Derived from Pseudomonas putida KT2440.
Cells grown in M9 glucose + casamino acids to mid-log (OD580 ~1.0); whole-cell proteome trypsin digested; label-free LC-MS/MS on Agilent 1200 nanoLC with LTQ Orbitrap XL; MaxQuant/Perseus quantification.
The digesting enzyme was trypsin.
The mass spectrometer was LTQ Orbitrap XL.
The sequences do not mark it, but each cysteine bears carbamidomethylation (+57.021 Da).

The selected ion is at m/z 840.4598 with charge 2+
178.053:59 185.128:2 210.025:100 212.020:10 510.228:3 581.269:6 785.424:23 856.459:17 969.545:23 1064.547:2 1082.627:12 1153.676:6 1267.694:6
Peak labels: {"y7": 785.424, "y8 +A": 856.459, "y9 +L": 969.545, "y10 +I": 1082.627, "b6-NH3": 510.228, "b7-NH3": 581.269}
Top candidate: AGVNANAILAPQQGVTR
Match probability: 90%
Mods: none | Elemental formula: C71H122N24O23 | Precursor error: -3.8 ppm | Share of listed intensity explained: 31% | Bond coverage: 4 of 16 | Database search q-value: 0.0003 | Organism: Pseudomonas putida | Observed mass: 1678.905 Da | Residues whose order the peaks leave open: A1-A7, P11-R17